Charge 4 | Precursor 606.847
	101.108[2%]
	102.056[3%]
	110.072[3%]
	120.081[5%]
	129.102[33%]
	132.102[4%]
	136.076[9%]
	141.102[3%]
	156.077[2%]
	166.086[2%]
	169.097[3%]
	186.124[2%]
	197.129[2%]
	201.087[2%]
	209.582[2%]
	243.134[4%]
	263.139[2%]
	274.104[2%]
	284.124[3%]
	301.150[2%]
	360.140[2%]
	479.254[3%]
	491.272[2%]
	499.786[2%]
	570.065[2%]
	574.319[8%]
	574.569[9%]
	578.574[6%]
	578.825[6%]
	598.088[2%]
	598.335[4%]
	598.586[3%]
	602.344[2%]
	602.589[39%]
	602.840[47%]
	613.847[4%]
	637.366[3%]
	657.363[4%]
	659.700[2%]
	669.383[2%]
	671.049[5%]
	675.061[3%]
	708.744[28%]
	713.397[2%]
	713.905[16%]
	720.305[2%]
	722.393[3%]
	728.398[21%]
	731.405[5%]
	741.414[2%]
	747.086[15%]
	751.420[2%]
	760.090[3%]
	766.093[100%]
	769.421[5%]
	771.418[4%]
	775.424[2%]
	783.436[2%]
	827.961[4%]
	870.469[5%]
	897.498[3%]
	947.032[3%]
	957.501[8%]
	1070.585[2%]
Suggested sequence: KGDTLVRIDLSRLPEGSRVAEI (near certain)
Mods: none
Formula: C104H182N32O34
Theoretical neutral mass: 2423.3496 Da
Matched intensity: 68%
Measured neutral mass: 2423.359 Da
Order taken from the database: V6-R7, P14-E15, G16-E21
Peak assignments: 101.108 -> a1, 102.056 -> imm E, 132.102 -> y1, 169.097 -> b2-NH3, 186.124 -> b2, 201.087 -> int(AE), 243.134 -> y2-H2O, 274.104 -> int(GDT), 284.124 -> b3-NH3, 301.150 -> b3, 479.254 -> y9(2+), 491.272 -> b9-NH3(2+), 499.786 -> b9(2+), 602.344 -> parent-H2O(4+), 602.589 -> parent-NH3(4+), 602.840 -> parent-NH3(4+) iso1, 613.847 -> y11(2+), 637.366 -> y17(3+), 657.363 -> y12(2+), 669.383 -> b12-NH3(2+), 675.061 -> y18(3+), 708.744 -> y19(3+), 713.397 -> y7-H2O, 713.905 -> y13(2+), 731.405 -> y7, 747.086 -> y20(3+), 766.093 -> y21(3+), 771.418 -> y14(2+), 827.961 -> y15(2+), 897.498 -> y16-NH3(2+), 947.032 -> y17-NH3(2+), 957.501 -> y9, 1070.585 -> y10

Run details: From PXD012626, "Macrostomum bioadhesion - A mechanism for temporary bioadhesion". Species sampled: Macrostomum lignano. Sample details: strain: DV1; material: tail tissue; extract: deglycosylated. Protease used: Lys-N. Tandem mass spectra were obtained on Q Exactive by means of HCD fragmentation.